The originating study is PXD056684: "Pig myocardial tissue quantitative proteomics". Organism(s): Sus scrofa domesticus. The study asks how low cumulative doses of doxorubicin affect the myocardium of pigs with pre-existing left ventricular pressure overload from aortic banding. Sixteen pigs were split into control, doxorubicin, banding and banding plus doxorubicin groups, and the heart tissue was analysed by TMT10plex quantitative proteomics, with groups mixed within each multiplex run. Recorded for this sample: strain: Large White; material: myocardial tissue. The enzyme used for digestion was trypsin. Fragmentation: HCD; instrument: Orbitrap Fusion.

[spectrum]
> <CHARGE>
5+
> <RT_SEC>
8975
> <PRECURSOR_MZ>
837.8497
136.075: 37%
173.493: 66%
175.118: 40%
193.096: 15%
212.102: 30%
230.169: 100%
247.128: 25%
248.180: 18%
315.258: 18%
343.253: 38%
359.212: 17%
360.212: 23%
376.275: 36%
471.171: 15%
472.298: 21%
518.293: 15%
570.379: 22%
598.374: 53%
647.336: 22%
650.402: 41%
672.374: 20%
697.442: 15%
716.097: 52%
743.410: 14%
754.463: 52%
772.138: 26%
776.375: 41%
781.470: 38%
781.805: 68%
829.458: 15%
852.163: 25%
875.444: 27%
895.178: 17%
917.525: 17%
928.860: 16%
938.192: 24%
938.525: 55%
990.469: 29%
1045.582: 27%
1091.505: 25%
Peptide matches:
1) [+229.1629]-EGLNSVIK[+229.1629]PTQYK[+229.1629]PVPDEEPNATDVEETLER (secure, 98%)
Modified residues: a TMT 6/10/11-plex tag on the N-terminus, a TMT 6/10/11-plex tag on K8 and a TMT 6/10/11-plex tag on K13
Calculated monoisotopic mass: 4184.2097 Da
Precursor error: +0.6 ppm
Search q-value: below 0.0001
Observed mass: 4184.212 Da
Peak annotations:
mz,ion
136.075,immonium Y
175.118,y1
230.169,whole tag
359.212,b1
471.171,int(PDEE)
518.293,y4
647.336,y5
650.402,b8^2+
716.097,b13^3+
776.375,y6
781.470,b15^3+
781.805,b15^3+ M+1
829.458,b6
852.163,b17^3+
875.444,y7
895.178,b18^3+
938.192,b19^3+
938.525,b19^3+ M+1
990.469,y8
Another precursor seems to contribute: [+229.1629]-IPSAVGYQPTLATDMGTM[+15.9949]QER, 3+, precursor 837.75. Ions: b4 598.374, b5 697.442, b6 754.463, b7 917.525, b8 1045.582